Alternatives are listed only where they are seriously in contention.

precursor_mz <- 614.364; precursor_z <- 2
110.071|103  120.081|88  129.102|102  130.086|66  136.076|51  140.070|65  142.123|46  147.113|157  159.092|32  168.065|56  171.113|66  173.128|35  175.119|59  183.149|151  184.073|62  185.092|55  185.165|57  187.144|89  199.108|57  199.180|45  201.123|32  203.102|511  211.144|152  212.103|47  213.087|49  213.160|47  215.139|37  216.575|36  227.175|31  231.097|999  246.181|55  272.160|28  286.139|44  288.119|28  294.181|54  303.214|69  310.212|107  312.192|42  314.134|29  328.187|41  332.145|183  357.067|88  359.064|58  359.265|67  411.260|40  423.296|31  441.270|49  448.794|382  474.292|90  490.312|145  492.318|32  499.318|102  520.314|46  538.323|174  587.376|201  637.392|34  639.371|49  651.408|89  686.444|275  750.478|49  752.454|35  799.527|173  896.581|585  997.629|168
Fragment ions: y1-H2O = 129.10; y1-NH3 = 130.09; y1 = 147.11; internal TP-CO = 171.11; internal PL-CO = 183.15; internal LV-CO = 185.17; internal TP = 199.11; a2 = 203.10; internal PL = 211.14; b2-H2O = 213.09; internal LV = 213.16; b2 = 231.10; y2 = 246.18; internal TPL-H2O = 294.18; internal PLV = 310.21; internal TPL = 312.19; b3-H2O = 314.13; internal VID = 328.19; b3 = 332.15; y3 = 359.27; internal TPLV = 411.26; internal PLVI = 423.30; internal LVID = 441.27; y8^2 = 448.79; y4 = 474.29; y9-H2O^2 = 490.31; y9^2 = 499.32; internal PLVID = 538.32; y5 = 587.38; internal PLVIDI = 651.41; y6 = 686.44; y7 = 799.53; y8 = 896.58; y9 = 997.63
Candidate: TETPLVIDIVK (confidence 0.99)
Modifications: none
Elemental formula: C56H98N12O18
Calculated monoisotopic mass: 1226.7122 Da
Intensity explained: 78%
Cleavages seen: 9 of 10
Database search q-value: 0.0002
Neutral mass: 1226.713 Da
Order not shown by the fragments: T1-E2

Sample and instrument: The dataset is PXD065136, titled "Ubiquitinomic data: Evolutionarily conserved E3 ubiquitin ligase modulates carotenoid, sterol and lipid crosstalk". Source organism: Phaffia rhodozyma. Sample details: strain: CBS 6938; genotype: wild type; material: cells; time: 12 h culture; extract: K-ε-GG ubiquitin remnant peptide enrichment. Peptides were generated by digestion with trypsin. Instrument used: Q Exactive HF-X. Fragmentation used: HCD.